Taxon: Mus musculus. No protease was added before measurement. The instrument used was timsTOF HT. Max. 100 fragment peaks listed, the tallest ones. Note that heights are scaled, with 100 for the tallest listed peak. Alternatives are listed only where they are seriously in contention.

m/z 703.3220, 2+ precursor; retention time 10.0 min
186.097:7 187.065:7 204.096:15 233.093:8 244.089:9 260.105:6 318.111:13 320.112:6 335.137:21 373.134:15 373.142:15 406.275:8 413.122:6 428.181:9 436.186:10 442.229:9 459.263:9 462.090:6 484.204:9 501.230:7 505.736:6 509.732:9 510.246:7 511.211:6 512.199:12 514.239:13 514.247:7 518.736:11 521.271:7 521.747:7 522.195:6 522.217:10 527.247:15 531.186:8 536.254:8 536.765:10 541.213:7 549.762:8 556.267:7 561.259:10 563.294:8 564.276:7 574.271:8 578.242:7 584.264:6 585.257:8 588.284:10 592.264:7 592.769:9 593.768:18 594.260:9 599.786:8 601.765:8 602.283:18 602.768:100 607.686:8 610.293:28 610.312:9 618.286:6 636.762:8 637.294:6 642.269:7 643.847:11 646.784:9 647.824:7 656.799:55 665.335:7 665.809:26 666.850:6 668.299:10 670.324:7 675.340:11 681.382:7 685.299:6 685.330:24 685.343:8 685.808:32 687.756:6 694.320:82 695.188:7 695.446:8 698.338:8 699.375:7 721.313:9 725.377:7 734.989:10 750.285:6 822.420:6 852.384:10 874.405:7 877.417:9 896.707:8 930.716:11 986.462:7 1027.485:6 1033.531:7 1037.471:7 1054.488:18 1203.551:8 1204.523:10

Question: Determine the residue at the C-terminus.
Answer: Residue: glycine (G).

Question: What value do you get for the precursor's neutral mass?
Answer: From (m/z − 1.00728) × 2 we get 1404.629 Da.

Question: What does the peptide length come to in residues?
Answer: A total of 13 residues.

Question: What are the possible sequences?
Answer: QDEGVRPSTTMQG (0.99)

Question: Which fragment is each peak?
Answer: 694.320 (prec-H2O(2+)); 656.799 (b12-H2O(2+)); 665.809 (b12(2+)); 685.330 (b6); 335.137 (y3); 1054.488 (b10-NH3); 373.134 (b3); 204.096 (y2); 527.247 (b10-H2O(2+)); 318.111 (y3-NH3); 512.199 (b5-NH3); 852.384 (b8-NH3); 668.299 (b6-NH3); 436.186 (y4); 721.313 (y7); 244.089 (b2); 877.417 (y8); 592.769 (b11-H2O(2+)); 536.254 (b10(2+)); 601.765 (b11(2+)); 511.211 (b5-H2O)

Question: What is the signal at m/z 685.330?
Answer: The peak at m/z 685.330 is assigned to b6, which represents the first 6 residues (QDEGVR), charge 1+.

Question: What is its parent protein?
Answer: 3-ketoacyl-CoA thiolase A, peroxisomal (Acaa1a, Q921H8), residues 244 to 256 (not unique: other genes encoding it, 1).